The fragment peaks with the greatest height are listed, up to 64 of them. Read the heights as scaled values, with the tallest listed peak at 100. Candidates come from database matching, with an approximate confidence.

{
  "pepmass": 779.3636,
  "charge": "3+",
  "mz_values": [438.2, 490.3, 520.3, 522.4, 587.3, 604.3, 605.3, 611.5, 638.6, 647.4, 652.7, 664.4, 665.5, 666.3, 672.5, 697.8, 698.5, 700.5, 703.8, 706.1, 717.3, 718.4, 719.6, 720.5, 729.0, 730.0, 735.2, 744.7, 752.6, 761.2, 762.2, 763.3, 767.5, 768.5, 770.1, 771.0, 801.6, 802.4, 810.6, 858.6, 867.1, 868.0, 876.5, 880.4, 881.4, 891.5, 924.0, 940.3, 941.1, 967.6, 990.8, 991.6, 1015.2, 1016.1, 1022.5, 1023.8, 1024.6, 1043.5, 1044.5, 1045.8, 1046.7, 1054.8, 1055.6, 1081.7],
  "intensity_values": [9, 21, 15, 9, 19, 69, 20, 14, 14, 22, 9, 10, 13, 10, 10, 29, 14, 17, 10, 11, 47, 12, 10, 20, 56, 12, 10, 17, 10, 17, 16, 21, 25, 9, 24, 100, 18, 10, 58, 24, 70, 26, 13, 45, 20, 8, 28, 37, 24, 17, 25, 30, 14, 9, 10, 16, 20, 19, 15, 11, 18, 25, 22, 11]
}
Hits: {"SREYQLNDSAEYYLNSLDR": "99%"}
Modifications: none | Elemental formula: C100H150N28O37 | Error: -1.2 ppm | Share of listed intensity explained: 38% | Backbone bonds with an ion: 9 of 18 | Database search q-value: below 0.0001 | Observed mass: 2335.069 Da
Peak assignments: 490.3 y4; 604.3 y5; 605.3 y5 M+1; 664.4 b5; 717.3 y6; 718.4 y6 M+1; 729.0 b12^2; 810.6 b13^2; 867.1 b14^2; 880.4 y7; 881.4 y7 M+1; 891.5 b7; 924.0 b15^2; 967.6 b16^2; 1043.5 y8; 1044.5 y8 M+1; 1081.7 b18^2

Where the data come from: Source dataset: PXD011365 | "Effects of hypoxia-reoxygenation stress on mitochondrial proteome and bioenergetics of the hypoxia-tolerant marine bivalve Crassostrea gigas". The sample comes from Magallana gigas. The study asks how hypoxia-reoxygenation stress changes mitochondrial function and the mitochondrial proteome and phosphoproteome of the hypoxia-tolerant Pacific oyster. Gill mitochondria from oysters exposed to normoxia (control), 24 h hypoxia, or hypoxia followed by 1 h reoxygenation were analysed. Total mitochondrial proteome (n=3 per condition) and phosphoprotein-enriched fractions (n=5 per condition) were measured. Sample conditions: material: gill mitochondria; extract: phosphoprotein-enriched mitochondrial proteins. The digestion used trypsin. Low-resolution MS/MS; allow 0.5 m/z on fragment masses.